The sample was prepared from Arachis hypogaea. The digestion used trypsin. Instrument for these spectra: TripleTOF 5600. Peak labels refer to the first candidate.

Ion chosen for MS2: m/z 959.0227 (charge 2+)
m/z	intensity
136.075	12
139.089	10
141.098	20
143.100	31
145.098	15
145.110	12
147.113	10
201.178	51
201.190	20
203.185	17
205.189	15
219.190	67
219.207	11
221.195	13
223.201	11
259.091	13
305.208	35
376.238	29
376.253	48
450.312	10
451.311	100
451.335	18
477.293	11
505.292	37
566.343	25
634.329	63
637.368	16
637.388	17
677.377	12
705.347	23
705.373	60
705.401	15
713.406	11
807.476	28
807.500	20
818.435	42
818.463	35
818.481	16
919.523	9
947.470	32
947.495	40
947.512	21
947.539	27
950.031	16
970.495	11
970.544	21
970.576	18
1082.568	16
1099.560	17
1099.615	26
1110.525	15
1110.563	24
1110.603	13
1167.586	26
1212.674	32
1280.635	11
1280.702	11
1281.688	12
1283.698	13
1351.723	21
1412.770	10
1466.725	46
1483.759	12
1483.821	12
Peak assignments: 451.311 -> y1, 566.343 -> y2, 637.388 -> y3, 807.476 -> y5, 970.544 -> y6, 1099.615 -> y7, 1212.674 -> y8, 1283.698 -> y9, 1412.770 -> y10, 376.253 -> b1, 505.292 -> b2, 634.329 -> b3, 705.373 -> b4, 818.463 -> b5, 947.495 -> b6, 1110.563 -> b7, 1167.586 -> b8, 1351.723 -> b10, 1466.725 -> b11, 1082.568 -> y7-17, 477.293 -> a2, 677.377 -> a4, 950.031 -> precursor-18^2, 259.091 -> int EE, 136.075 -> imm. Y
Possible sequences:
1) [+304.2054]-AEEAIEYGLADK[+304.2054], probability 99%
Formula: C71[13C]14H137N19[15N]2O28 | Theoretical neutral mass: 1916.0352 Da | Intensity explained: 50% | Cleavages seen: 11 of 11 | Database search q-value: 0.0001 | Observed mass: 1916.031 Da | Stretches of unproven order: none